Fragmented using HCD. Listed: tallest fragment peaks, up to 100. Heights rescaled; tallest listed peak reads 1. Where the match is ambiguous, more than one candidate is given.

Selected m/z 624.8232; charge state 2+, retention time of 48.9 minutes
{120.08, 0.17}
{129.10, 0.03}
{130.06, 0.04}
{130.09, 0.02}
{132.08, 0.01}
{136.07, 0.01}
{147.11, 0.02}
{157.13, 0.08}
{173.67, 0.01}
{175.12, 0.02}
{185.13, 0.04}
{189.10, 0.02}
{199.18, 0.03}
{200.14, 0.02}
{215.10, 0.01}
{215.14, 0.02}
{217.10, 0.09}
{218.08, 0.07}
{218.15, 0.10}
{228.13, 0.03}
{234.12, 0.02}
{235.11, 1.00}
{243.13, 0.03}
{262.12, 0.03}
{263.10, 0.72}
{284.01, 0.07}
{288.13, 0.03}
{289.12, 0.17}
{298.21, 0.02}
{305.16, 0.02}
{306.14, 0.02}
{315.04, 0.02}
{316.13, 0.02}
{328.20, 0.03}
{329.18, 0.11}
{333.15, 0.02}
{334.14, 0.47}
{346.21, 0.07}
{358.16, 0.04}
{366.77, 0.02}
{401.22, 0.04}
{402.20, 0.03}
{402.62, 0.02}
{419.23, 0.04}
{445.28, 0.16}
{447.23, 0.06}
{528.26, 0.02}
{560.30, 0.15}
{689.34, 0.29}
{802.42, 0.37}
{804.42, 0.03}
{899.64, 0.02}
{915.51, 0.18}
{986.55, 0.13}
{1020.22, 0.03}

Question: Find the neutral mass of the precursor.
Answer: 1247.632 Da, found by subtracting 1.00728 from the m/z and multiplying the difference by 2.

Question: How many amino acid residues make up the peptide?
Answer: 11 residues in total.

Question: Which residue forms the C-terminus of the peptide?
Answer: Lysine, symbol K.

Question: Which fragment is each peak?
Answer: 235.11 is a2, 263.10 is b2, 334.14 is b3, 802.42 is y7, 689.34 is b6, 915.51 is y8, 120.08 is F immonium, 445.28 is y4, 560.30 is b5, 986.55 is y9, 329.18 is y3-NH3, 218.15 is y2, 157.13 is int(AL-CO), 346.21 is y3, 447.23 is b4, 185.13 is int(AL), 419.23 is a4, 358.16 is int(LED), 129.10 is y1-H2O, 228.13 is int(VQ), 243.13 is int(LE), 328.20 is y3-H2O, 147.11 is y1, 298.21 is int(ALL), 215.14 is int(LE-CO), 316.13 is b3-H2O, 306.14 is a3, 130.09 is y1-NH3, 200.14 is y2-H2O, 215.10 is int(DV)

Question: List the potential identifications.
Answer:
* N[+0.9840]FALLEDVQAK, secure

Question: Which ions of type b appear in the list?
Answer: b2, b3, b4, b5 and b6.